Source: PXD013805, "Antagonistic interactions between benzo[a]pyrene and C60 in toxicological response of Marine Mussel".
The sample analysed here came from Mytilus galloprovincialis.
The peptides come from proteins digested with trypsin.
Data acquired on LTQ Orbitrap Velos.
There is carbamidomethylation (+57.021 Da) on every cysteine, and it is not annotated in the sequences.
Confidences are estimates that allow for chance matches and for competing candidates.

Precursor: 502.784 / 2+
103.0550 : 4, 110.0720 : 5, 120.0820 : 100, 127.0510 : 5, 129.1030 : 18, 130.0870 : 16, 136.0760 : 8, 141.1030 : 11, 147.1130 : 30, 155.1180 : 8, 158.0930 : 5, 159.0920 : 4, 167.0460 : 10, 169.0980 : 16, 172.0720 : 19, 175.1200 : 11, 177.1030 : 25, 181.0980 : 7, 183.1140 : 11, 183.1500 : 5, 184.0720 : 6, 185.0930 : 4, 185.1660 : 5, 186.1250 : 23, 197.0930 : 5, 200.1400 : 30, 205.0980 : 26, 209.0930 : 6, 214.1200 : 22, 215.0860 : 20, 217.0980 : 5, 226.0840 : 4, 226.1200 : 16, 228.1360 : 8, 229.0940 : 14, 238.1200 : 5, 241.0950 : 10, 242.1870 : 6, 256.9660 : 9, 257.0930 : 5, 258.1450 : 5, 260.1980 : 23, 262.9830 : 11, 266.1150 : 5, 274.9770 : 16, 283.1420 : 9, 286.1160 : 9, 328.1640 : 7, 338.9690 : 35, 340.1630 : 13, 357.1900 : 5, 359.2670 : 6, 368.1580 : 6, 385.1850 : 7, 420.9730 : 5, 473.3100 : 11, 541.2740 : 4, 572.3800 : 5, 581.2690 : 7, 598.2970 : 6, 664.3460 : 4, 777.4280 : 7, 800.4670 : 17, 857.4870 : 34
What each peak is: 147.1130 y1+ +K, 260.1980 y2+ +L, 359.2670 y3+ +V, 473.3100 y4+ +N, 572.3800 y5+ +V, 800.4670 y8+ +GGN, 857.4870 y9+ +G, 205.0980 b2+ +FG, 129.1030 y1-H2O+, 130.0870 y1-NH3+, 242.1870 y2-H2O+, 177.1030 a2+, 172.0720 internal GGG, 229.0940 internal GGN, 286.1160 internal GGGN, 328.1640 internal NVN, 385.1850 internal GNVN, 120.0820 imm. F
Best candidate: FGGGNVNVLK, high, 99%
PTMs: none; Explained intensity: 46%; Bonds covered: 7 of 9; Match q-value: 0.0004; Protein: Trifunctional enzyme subunit alpha, mitochondrial (MGAL_10B033388, A0A8B6CMG1); Protein positions: 612-621; Taxon: Mytilus galloprovincialis; Order not shown by the fragments: G3-N5